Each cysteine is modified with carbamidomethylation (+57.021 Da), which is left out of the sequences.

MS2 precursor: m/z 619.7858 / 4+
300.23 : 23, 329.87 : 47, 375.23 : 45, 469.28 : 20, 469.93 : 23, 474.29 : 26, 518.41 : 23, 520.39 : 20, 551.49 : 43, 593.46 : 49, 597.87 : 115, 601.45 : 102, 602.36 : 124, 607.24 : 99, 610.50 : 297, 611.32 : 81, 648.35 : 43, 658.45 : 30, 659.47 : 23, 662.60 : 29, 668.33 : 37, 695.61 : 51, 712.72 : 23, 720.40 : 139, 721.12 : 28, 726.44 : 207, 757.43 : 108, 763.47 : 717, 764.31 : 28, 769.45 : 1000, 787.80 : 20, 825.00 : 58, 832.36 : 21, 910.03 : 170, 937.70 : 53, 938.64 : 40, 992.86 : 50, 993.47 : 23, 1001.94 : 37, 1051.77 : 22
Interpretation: AVESEYNHDERTEEEPSVLSR
Assignment confidence: 0.90
Other contenders: n/a
Formula: C102H158N30O42 | Mass error: -0.4 ppm | Intensity explained: 62% | Bonds covered: 4 of 20 | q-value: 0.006 | Protein's organism: Staphylococcus aureus | Order not fixed by the main ion series: A1-E3, S4-E15, P16-S17, L19-R21
Identified fragments: y19+++ or y7-H2O+ at 769.45, y19-H2O+++ at 763.47, y18+++ at 726.44, b15++ at 910.03, y18-H2O+++ at 720.40, b15+++ at 607.24, y6++ at 329.87, y3+ at 375.23, b17++ at 1001.94, y6+ at 658.45, y4+ at 474.29, b3+ at 300.23

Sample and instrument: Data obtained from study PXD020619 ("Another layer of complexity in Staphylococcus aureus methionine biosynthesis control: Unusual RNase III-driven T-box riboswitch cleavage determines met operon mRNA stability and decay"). Origin (species): Staphylococcus aureus subsp. aureus str. Newman. Conditions of this sample: strain: Newman; material: cells; medium: chemically defined medium without methionine; treatment: methionine addition after methionine deprivation; dose: 10 mM methionine. Digestion: trypsin. Fragment tolerance: 0.5 m/z.